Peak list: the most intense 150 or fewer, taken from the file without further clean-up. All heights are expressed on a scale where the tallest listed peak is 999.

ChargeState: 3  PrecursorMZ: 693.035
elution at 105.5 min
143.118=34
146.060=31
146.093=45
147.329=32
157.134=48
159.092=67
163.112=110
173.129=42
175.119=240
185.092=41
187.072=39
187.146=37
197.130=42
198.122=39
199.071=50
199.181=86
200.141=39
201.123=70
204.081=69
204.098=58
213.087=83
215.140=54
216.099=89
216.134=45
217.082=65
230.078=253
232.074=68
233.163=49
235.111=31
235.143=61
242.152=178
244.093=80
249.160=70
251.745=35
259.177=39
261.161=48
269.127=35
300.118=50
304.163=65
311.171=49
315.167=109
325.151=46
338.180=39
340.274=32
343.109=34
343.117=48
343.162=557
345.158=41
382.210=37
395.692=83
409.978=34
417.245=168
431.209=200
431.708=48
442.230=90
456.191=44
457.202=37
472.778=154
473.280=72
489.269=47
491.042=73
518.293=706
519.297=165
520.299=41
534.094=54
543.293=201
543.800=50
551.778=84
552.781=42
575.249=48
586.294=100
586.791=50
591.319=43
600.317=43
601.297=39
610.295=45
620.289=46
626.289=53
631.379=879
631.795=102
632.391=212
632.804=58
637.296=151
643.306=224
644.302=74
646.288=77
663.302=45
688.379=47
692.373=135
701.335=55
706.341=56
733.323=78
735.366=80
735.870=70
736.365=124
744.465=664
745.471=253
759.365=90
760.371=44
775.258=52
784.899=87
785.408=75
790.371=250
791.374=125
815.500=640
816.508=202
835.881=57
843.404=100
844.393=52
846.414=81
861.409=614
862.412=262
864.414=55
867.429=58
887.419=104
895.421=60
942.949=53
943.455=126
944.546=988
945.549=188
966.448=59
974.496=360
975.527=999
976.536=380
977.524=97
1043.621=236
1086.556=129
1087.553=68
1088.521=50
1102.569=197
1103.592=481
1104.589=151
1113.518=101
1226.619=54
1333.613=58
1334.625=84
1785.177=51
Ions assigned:
y1: 175.119
y2: 304.163
y3: 417.245
y4: 518.293
y5: 631.379
y6: 744.465
y7: 815.500
y8: 975.527
y9: 1103.592
b2: 216.134
b6: 643.306
b7: 790.371
b7^2: 395.692
b8: 861.409
b8^2: 431.209
b9: 974.496
b10^2: 551.778
b11^2: 631.795
b12: 1333.613
y9-NH3: 1086.556
y9-H2O^2: 543.293
b2-H2O: 198.122
b8-H2O: 843.404
b8-NH3: 844.393
int SP: 185.092
int LT-CO: 187.146
int LT-H2O: 197.130
int C(+57.02)A-CO: 204.081
int PD: 213.087
int LT: 215.140
int SQ: 216.099
int C(+57.02)A: 232.074
int LQ: 242.152
int SPD: 300.118
int C(+57.02)AL: 345.158
int PDSQF: 575.249
int PDSQFA: 646.288
b8^2 iso1: 431.708
y4 iso1: 519.297
y4 iso2: 520.299
y6 iso1: 745.471
b7 iso1: 791.374
y7 iso1: 816.508
b8 iso1: 862.412
y8 iso1: 976.536
y9-NH3 iso1: 1087.553
y9 iso1: 1104.589
b12 iso1: 1334.625
Shortlist: {"KSPDSQFALQC(+57.02)ALLTLER": "fairly high"}
Chemical formula: C90H149N25O29S; Calculated monoisotopic mass: 2076.0674 Da; Cleavages seen: 13 of 17; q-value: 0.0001; Protein: Superkiller protein 3 (SKI3, P17883); Location: 1131-1148; Taxon: Saccharomyces cerevisiae; Neutral mass: 2076.083 Da; Residues whose order the peaks leave open: K1-S2, P3-Q6

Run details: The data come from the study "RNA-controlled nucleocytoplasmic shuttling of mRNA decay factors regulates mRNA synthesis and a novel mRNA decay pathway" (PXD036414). Sampled organism(s): Saccharomyces cerevisiae. The study asks how nucleocytoplasmic shuttling of the yeast mRNA decay factor Xrn1, imported by the karyopherin Kap120 through two nuclear localization sequences, controls mRNA synthesis and decay. Proteomics runs profile the interactome of FLAG-tagged Xrn1 purified from yeast. Sample details: treatment: anti-FLAG pull-down (bait Xrn1-FLAG); extract: SDS-PAGE in-gel tryptic digest. Enzyme used for proteolysis: trypsin. MS/MS on Q Exactive, fragmentation by HCD.